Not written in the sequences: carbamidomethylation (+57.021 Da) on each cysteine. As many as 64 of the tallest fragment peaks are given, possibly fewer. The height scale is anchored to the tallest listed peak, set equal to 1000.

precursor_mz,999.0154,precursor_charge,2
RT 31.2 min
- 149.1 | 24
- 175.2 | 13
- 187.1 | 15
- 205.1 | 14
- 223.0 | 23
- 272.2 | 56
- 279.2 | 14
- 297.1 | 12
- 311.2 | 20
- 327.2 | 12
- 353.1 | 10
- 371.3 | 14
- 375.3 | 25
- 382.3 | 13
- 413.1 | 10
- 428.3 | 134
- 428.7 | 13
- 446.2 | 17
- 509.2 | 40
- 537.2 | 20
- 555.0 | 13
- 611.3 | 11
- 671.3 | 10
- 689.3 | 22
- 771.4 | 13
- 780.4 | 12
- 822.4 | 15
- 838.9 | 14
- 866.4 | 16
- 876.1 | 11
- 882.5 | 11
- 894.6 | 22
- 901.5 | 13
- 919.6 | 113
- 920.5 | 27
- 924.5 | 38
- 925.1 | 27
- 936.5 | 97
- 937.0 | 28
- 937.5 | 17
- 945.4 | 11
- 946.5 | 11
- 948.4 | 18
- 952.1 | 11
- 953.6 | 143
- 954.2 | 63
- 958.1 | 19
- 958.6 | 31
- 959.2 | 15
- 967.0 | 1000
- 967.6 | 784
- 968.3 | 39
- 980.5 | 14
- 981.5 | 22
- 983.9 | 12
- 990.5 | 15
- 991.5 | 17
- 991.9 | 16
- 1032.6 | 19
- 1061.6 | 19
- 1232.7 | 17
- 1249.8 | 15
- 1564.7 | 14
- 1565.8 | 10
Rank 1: M[Oxidation]VQASSQSLLPPAQDRPR (confidence 90%)
PTMs: oxidation on M1
Chemical formula: C83H141N27O28S
Monoisotopic mass: 1996.0160 Da
Precursor mass error: +0.1 ppm
Bond coverage: 4 of 17
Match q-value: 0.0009
Protein match: Serine/arginine repetitive matrix protein 2 (Srrm2, Q8BTI8)
Residues: 2386-2403
Protein's organism: Mus musculus
Stretches of unproven order: M1-Q3, A4-S6, Q7-L10, P11-R16, P17-R18
Identified fragments: 272.2: y2 | 375.3: b3 | 428.3: y3 or b4-H2O | 689.3: y12^2 | 919.6: y8-NH3 | 936.5: y8 | 1061.6: b10

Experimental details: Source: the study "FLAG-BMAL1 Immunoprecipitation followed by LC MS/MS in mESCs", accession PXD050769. Derived from Mus musculus. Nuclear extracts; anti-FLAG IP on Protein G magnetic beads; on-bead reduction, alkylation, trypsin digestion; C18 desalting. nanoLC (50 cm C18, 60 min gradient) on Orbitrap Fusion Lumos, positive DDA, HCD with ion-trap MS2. Recorded for this sample: strain: embryonic stem cells; material: nuclear extract; genotype: FLAG-BMAL1 expressing; treatment: anti-FLAG immunoprecipitation; extract: anti-FLAG pull-down, on-bead tryptic digest. Proteins were cut into peptides with trypsin. The method of fragmentation was HCD. Fragment m/z values are accurate only to about 0.5.